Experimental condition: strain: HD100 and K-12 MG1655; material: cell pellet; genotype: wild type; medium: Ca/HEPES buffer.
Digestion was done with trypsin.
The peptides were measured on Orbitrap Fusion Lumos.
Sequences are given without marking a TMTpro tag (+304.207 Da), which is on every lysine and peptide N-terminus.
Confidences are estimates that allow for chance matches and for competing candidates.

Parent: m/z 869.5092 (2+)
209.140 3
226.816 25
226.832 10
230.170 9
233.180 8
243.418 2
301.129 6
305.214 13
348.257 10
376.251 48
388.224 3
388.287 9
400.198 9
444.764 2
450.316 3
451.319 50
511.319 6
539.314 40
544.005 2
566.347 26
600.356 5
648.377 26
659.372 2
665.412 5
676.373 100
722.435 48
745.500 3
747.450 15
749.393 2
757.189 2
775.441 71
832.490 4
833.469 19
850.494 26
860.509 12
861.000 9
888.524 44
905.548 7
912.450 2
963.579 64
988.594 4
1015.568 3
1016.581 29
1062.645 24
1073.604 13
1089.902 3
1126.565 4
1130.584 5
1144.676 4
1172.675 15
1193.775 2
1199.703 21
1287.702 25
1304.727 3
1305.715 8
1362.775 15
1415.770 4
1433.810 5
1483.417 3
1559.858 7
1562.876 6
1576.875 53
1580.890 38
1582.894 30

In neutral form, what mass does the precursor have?
1737.004 Da, found by subtracting 1.00728 from the m/z and multiplying the difference by 2.

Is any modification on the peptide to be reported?
Negative.

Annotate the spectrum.
451.319 = y1 +K | 566.347 = y2 +D | 665.412 = y3 +V | 722.435 = y4 +G | 850.494 = y5 +Q | 963.579 = y6 +L | 1062.645 = y7 +V | 1199.703 = y8 +H | 600.356 = y8 2+ | 1362.775 = y9 +Y | 376.251 = b1 +A | 539.314 = b2 +Y | 676.373 = b3 +H | 775.441 = b4 +V | 888.524 = b5 +L | 444.764 = b5 2+ | 1016.581 = b6 +Q | 1073.604 = b7 +G | 1172.675 = b8 +V | 1287.702 = b9 +D | 832.490 = y5-H2O | 833.469 = y5-NH3 | 348.257 = a1 | 511.319 = a2 | 648.377 = a3 | 747.450 = a4 | 988.594 = a6 | 1144.676 = a8 | 860.509 = precursor-H2O 2+ | 861.000 = precursor-NH3 2+ | 301.129 = int. YH | 400.198 = int. YHV | 305.214 = whole tag

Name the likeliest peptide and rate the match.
{"AYHVLQGVDK": "99%"}

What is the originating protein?
NADH-quinone oxidoreductase subunit B (nuoB, Q6MIR4), residues 130 to 139.

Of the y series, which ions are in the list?
y1, y2, y3, y4, y5, y6, y7, y8 and y9.

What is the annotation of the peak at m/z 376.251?
The ion b1 gives the peak at m/z 376.251; it corresponds to the first residue (A), charge 1+.

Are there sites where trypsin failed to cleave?
None were missed.